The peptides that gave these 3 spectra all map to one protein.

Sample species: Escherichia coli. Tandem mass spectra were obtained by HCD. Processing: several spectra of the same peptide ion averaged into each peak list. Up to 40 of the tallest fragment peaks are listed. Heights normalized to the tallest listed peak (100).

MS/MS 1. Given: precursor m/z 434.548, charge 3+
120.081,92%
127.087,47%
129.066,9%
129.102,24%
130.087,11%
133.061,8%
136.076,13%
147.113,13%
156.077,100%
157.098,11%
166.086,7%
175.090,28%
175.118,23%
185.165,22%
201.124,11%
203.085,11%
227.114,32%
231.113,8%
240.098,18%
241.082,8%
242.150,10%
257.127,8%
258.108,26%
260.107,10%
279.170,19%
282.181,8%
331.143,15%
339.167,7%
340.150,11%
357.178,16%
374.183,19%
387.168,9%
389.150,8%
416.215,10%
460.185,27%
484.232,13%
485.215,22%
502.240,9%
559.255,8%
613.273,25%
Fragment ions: 156.08 is y1, 227.11 is y2, 374.18 is y3, 502.24 is y4, 203.09 is b2, 331.14 is b3, 460.19 is b4, 559.26 is b5, 484.23 is y4-H2O, 485.22 is y4-NH3, 613.27 is y5-NH3, 175.09 is a2, 240.10 is int(QE-H2O), 242.15 is int(LQ), 257.13 is int(QQ), 258.11 is int(QE), 260.11 is int(MQ), 339.17 is int(QEV-H2O), 357.18 is int(QEV), 389.15 is int(MQE), 120.08 is immonium F
Assignment: AMQEVLQQFAH 99%

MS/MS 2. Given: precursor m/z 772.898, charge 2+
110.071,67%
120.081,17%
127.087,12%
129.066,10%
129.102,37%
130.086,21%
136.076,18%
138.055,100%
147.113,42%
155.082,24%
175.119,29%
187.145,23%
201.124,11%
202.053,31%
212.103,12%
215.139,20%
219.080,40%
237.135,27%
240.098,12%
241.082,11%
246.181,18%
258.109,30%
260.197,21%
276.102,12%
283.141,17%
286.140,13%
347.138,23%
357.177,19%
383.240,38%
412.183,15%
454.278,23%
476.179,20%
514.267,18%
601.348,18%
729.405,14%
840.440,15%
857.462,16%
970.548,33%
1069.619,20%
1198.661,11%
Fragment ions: 147.11 is y1, 246.18 is y2, 383.24 is y3, 454.28 is y4, 601.35 is y5, 729.41 is y6, 857.46 is y7, 970.55 is y8, 1069.62 is y9, 1198.66 is y10, 219.08 is b2, 347.14 is b3, 476.18 is b4, 129.10 is y1-H2O, 130.09 is y1-NH3, 840.44 is y7-NH3, 155.08 is b2-CH4SO, 283.14 is b3-CH4SO, 412.18 is b4-CH4SO, 237.14 is int(HV), 240.10 is int(QE-H2O), 258.11 is int(QE), 276.10 is int(M[Oxidation]Q), 357.18 is int(QEV), 110.07 is immonium H, 120.08 is immonium F
Assignment: AM[Oxidation]QEVLQQFAHVK 99%

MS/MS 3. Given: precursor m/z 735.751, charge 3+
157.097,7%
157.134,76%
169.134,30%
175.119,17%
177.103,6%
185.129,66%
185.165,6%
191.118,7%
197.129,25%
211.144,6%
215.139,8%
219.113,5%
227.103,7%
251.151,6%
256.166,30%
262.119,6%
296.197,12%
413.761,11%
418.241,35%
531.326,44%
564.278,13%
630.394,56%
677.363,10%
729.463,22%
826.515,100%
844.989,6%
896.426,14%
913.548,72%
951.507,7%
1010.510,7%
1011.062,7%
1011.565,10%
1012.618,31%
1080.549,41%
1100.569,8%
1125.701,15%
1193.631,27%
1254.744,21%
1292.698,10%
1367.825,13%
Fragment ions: 175.12 is y1, 418.24 is y4, 531.33 is y5, 630.39 is y6, 729.46 is y7, 826.52 is y8, 413.76 is y8(2+), 913.55 is y9, 1012.62 is y10, 1125.70 is y11, 1254.74 is y12, 1367.83 is y13, 844.99 is y16(2+), 1011.06 is y19(2+), 185.13 is b2, 256.17 is b3, 951.51 is b9, 1080.55 is b10, 1193.63 is b11, 1292.70 is b12, 157.13 is a2, 169.13 is int(PV-CO), 191.12 is int(AF-CO), 197.13 is int(PV), 219.11 is int(AF), 251.15 is int(HL), 262.12 is int(FN), 296.20 is int(PVV), 564.28 is int(PSHLE), 677.36 is int(PSHLEI), 1011.57 is y19(2+)+i
Assignment: ALAFNPSHLEIVSPVVIGSVR 99%

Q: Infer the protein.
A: 2-oxoglutarate dehydrogenase E1 component (sucA, P0AFG3).

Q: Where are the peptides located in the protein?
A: ALAFNPSHLEIVSPVVIGSVR (315-335), AMQEVLQQFAH (855-865), AMQEVLQQFAHVK (855-867).

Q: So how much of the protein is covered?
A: The peptides cover 34 of the 933 residues, i.e. 4%.